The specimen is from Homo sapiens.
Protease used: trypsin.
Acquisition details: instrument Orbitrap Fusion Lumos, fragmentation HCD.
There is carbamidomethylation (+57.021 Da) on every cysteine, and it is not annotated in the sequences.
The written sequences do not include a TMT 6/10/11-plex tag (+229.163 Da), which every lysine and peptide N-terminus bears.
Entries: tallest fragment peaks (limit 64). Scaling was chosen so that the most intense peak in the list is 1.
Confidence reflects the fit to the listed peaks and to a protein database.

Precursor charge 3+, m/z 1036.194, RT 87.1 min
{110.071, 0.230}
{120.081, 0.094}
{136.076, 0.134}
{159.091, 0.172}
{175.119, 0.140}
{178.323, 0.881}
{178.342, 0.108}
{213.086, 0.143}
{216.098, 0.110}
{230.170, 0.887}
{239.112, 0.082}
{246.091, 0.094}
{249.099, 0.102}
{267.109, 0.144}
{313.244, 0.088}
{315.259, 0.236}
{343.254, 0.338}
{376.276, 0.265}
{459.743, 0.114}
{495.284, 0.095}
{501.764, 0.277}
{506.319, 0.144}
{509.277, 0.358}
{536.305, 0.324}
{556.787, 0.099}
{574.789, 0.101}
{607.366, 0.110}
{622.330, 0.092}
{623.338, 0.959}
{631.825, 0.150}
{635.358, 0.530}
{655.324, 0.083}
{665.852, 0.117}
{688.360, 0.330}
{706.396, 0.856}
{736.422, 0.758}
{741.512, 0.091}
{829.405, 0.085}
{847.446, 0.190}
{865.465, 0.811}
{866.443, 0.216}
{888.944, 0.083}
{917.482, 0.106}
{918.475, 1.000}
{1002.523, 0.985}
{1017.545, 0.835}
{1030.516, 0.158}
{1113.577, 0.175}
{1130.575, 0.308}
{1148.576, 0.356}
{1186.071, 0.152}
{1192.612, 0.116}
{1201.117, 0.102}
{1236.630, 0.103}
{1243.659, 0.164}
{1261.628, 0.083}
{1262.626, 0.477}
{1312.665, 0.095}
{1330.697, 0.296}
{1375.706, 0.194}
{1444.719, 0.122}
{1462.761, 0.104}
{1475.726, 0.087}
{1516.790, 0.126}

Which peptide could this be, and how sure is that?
{"IYEAPDVMNLSQWSLQHEISCK": "99%"}

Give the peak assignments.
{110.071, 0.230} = H immonium
{120.081, 0.094} = unknown
{136.076, 0.134} = Y immonium
{159.091, 0.172} = W immonium
{175.119, 0.140} = unknown
{178.323, 0.881} = unknown
{178.342, 0.108} = unknown
{213.086, 0.143} = internal PD
{216.098, 0.110} = internal SQ
{230.170, 0.887} = whole tag
{239.112, 0.082} = internal HE-CO
{246.091, 0.094} = internal MN
{249.099, 0.102} = internal HE-H2O
{267.109, 0.144} = internal HE
{313.244, 0.088} = unknown
{315.259, 0.236} = a1+
{343.254, 0.338} = b1+
{376.276, 0.265} = y1+
{459.743, 0.114} = unknown
{495.284, 0.095} = unknown
{501.764, 0.277} = y6++
{506.319, 0.144} = b2+
{509.277, 0.358} = unknown
{536.305, 0.324} = y2+
{556.787, 0.099} = y7-H2O++
{574.789, 0.101} = unknown
{607.366, 0.110} = a3+
{622.330, 0.092} = y8++
{623.338, 0.959} = y3+
{631.825, 0.150} = unknown
{635.358, 0.530} = b3+
{655.324, 0.083} = unknown
{665.852, 0.117} = y9++
{688.360, 0.330} = unknown
{706.396, 0.856} = b4+
{736.422, 0.758} = y4+
{741.512, 0.091} = unknown
{829.405, 0.085} = unknown
{847.446, 0.190} = y5-H2O+
{865.465, 0.811} = y5+
{866.443, 0.216} = y12++
{888.944, 0.083} = unknown
{917.482, 0.106} = unknown
{918.475, 1.000} = b6+
{1002.523, 0.985} = y6+
{1017.545, 0.835} = b7+
{1030.516, 0.158} = prec-NH3+++
{1113.577, 0.175} = unknown
{1130.575, 0.308} = y7+
{1148.576, 0.356} = b8+
{1186.071, 0.152} = b18++
{1192.612, 0.116} = unknown
{1201.117, 0.102} = unknown
{1236.630, 0.103} = y19++
{1243.659, 0.164} = y8+
{1261.628, 0.083} = unknown
{1262.626, 0.477} = b9+
{1312.665, 0.095} = y9-H2O+
{1330.697, 0.296} = y9+
{1375.706, 0.194} = b10+
{1444.719, 0.122} = b11-H2O+
{1462.761, 0.104} = b11+
{1475.726, 0.087} = unknown
{1516.790, 0.126} = y10+

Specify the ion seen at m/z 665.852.
What appears at m/z 665.852 is y9++, namely the last 9 residues (SLQHEISCK), charge 2+.

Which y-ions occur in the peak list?
y1, y2, y3, y4, y5, y6, y7, y8, y9, y10, y12 and y19.

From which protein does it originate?
Nucleoporin SEH1 (SEH1L, Q96EE3), residues 141 to 162.

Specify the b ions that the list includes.
b1, b2, b3, b4, b6, b7, b8, b9, b10, b11 and b18.